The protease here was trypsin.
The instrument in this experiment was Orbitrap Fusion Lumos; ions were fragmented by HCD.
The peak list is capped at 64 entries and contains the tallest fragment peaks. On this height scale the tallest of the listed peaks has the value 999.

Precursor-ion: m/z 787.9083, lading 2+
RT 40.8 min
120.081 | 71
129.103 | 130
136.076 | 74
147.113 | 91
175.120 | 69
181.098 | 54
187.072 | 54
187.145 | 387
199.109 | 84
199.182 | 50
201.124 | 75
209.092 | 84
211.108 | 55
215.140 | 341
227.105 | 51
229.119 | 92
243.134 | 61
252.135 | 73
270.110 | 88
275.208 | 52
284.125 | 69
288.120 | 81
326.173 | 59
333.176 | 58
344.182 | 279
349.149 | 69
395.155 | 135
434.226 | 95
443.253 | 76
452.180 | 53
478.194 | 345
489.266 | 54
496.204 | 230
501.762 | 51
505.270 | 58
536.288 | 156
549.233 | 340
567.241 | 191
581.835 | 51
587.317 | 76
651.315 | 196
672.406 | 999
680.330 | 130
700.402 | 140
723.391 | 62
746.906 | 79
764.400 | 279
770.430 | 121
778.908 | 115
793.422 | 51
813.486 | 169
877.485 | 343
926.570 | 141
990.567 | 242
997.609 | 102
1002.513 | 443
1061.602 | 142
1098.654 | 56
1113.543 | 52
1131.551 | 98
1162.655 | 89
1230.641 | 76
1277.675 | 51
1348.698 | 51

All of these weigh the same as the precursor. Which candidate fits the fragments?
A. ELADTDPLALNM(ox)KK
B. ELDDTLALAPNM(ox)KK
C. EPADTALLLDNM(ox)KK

(C)
b and y ions matched: 5 for A, 5 for B and 13 for C.

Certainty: 99%
Interpreted peaks:
147.113 y1
275.208 y2
536.288 y4
651.315 y5
764.400 y6
877.485 y7
990.567 y8
1061.602 y9
1162.655 y10
581.835 y10(2+)
1277.675 y11
723.391 y13(2+)
227.105 b2
129.103 y1-H2O
587.317 y5-CH4SO
700.402 y6-CH4SO
813.486 y7-CH4SO
926.570 y8-CH4SO
997.609 y9-CH4SO
1098.654 y10-CH4SO
209.092 b2-H2O
395.155 b4-H2O
496.204 b5-H2O
567.241 b6-H2O
680.330 b7-H2O
199.109 a2
778.908 p-H2O(2+)
270.110 int ADT-H2O
284.125 int PAD
288.120 int ADT